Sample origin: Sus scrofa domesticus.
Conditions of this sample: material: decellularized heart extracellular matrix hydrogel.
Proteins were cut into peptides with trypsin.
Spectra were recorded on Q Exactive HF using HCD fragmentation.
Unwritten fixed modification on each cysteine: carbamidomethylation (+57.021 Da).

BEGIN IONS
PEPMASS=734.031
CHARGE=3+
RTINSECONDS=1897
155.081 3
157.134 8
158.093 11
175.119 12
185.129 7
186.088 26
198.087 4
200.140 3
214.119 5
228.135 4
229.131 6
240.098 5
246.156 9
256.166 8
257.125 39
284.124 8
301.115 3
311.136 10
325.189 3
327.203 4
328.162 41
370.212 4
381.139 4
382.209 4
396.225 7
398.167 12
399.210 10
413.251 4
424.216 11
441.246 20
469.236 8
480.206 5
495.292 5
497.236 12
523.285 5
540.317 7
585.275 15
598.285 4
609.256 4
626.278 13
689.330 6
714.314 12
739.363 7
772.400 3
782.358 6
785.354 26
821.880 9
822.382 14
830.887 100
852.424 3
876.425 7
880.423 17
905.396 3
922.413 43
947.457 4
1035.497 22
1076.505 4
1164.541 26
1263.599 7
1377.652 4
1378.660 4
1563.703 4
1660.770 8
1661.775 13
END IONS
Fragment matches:
* 175.119 = y1 +R
* 399.210 = y3 +SH
* 585.275 = y5 +GE
* 714.314 = y6 +E
* 785.354 = y7 +A
* 922.413 = y8 +H
* 1035.497 = y9 +I
* 1164.541 = y10 +E
* 1263.599 = y11 +V
* 1377.652 = y12 +N
* 689.330 = y12 2+
* 1563.703 = y14 +GE
* 782.358 = y14 2+
* 1660.770 = y15 +P
* 830.887 = y15 2+
* 880.423 = y16 2+ +V
* 186.088 = b2 +NA
* 257.125 = b3 +A
* 328.162 = b4 +A
* 441.246 = b5 +L
* 540.317 = b6 +V
* 905.396 = y8-NH3
* 821.880 = y15-H2O 2+
* 822.382 = y15-NH3 2+
* 240.098 = b3-NH3
* 311.136 = b4-NH3
* 424.216 = b5-NH3
* 523.285 = b6-NH3
* 158.093 = a2
* 229.131 = a3
* 413.251 = a5
* 155.081 = int PG
* 157.134 = int AL-CO
* 185.129 = int AL
* 214.119 = int NV
* 256.166 = int AAL
* 284.124 = int PGE
* 301.115 = int GEN
* 327.203 = int AAAL
* 398.167 = int PGEN
* 497.236 = int PGENV
* 626.278 = int PGENVE
* 1378.660 = y12 isotope
* 1661.775 = y15 isotope
Hits: {"NAAALVPGENVEIHAEGESHR": 0.99}
Modifications: none
Theoretical neutral mass: 2199.0669 Da
Observed mass: 2199.071 Da
Order not shown by the fragments: N1-A2, G8-E9, G17-E18, S19-H20